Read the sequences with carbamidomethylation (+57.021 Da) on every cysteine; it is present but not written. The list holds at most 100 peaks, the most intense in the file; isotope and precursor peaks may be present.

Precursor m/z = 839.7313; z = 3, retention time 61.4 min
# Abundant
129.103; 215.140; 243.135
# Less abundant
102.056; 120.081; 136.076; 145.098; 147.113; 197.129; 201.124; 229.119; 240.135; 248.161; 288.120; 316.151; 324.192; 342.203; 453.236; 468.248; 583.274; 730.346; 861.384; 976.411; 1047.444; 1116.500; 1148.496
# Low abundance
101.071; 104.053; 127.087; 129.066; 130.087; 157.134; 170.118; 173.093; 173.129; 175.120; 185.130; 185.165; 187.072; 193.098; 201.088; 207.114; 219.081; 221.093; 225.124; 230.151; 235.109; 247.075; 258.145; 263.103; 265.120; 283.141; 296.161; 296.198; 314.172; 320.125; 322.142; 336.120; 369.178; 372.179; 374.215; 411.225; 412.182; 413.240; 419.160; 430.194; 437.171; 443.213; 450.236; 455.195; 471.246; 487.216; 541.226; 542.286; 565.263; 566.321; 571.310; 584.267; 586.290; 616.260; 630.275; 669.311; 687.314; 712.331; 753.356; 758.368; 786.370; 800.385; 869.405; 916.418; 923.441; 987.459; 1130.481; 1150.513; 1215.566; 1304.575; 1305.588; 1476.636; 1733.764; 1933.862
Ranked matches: {"EIVELAEKEGDGVTADMFN[+0.9840]GYTK": "99%"}
Mods: deamidation on N19; Molecular formula: C109H169N25O41S; Mass error: +3.7 ppm; Backbone bonds with an ion: 17 of 22; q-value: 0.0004; From protein: Ferritin/DPS domain-containing protein (HMPREF9195_00594, A0AA87NTL7); Protein positions: 110-132; Order taken from the database: E1-I2, A6-E7, K8-E9, G10-D11, G12-V13
Labelled peaks:
| m/z | ion |
|---|---|
| 102.056 | a1 |
| 104.053 | imm(M) |
| 120.081 | imm(F) |
| 129.103 | y1-18 |
| 130.087 | y1-17 |
| 136.076 | imm(Y) |
| 145.098 | internal TA-28 |
| 147.113 | y1 |
| 157.134 | internal LA-28 |
| 173.093 | internal TA |
| 173.129 | internal VT-28 |
| 185.130 | internal LA |
| 187.072 | internal EG |
| 193.098 | internal GY-28 |
| 201.088 | internal AE |
| 201.124 | internal VT |
| 215.140 | a2 |
| 219.081 | internal DM-28 |
| 221.093 | internal GY |
| 225.124 | b2-18 |
| 229.119 | internal VE |
| 230.151 | y2-18 |
| 235.109 | internal FN[+0.9840]-28 |
| 240.135 | internal EK-18 |
| 243.135 | b2 |
| 247.075 | internal DM |
| 248.161 | y2 |
| 258.145 | internal EK |
| 263.103 | internal FN[+0.9840] |
| 265.120 | internal YT |
| 288.120 | internal TAD |
| 296.161 | internal ELA-18 |
| 314.172 | internal ELA |
| 320.125 | internal FN[+0.9840]G |
| 322.142 | internal GYT |
| 324.192 | b3-18 |
| 336.120 | internal N[+0.9840]GY |
| 342.203 | b3 |
| 411.225 | y3 |
| 413.240 | internal VELA |
| 419.160 | internal TADM |
| 430.194 | internal KEGD |
| 437.171 | internal N[+0.9840]GYT |
| 443.213 | internal ELAE |
| 450.236 | y4-18 |
| 453.236 | b4-18 |
| 468.248 | y4 |
| 471.246 | b4 |
| 565.263 | y5-18 |
| 566.321 | b5-18 |
| 583.274 | y5 |
| 712.331 | y6-18 |
| 730.346 | y6 |
| 861.384 | y7 |
| 976.411 | y8 |
| 1047.444 | y9 |
| 1130.481 | y10-18 |
| 1148.496 | y10 |
| 1304.575 | y12 |
| 1305.588 | y12+i |
| 1476.636 | y14 |
| 1733.764 | y16 |
| 1933.862 | y18 |

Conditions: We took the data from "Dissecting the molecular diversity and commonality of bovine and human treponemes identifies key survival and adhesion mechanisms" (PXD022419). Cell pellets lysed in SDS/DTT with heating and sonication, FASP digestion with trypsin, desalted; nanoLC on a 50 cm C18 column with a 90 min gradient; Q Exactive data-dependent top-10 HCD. Recorded for this sample: material: cell pellet. Digestion was done with trypsin. Mass spectrometer used: Q Exactive.